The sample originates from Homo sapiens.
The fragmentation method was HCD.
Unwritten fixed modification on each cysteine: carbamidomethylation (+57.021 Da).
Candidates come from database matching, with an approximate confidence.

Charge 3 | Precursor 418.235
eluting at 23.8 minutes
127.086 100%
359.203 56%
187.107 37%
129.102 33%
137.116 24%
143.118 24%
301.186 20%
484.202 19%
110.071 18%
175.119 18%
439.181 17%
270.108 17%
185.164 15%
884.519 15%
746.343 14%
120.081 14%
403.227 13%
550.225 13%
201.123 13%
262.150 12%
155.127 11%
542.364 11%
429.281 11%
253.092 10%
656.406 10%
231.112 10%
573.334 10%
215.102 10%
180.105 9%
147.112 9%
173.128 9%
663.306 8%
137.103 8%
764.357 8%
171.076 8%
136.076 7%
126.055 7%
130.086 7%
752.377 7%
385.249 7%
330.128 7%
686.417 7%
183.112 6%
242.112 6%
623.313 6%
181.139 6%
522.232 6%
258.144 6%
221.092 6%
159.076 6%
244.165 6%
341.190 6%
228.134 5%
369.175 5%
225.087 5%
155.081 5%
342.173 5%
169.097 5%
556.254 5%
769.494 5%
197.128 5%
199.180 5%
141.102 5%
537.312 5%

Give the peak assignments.
  147.11 y1
  244.17 y2
  301.19 y3
  429.28 y4
  542.36 y5
  656.41 y6
  769.49 y7
  385.25 y7++
  884.52 y8
  270.11 b2
  369.18 b3
  484.20 b4
  129.10 y1-H2O
  130.09 y1-NH3
  242.11 a2

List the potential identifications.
{"(+43.01)-PEVDLNLKGPK": "99%"}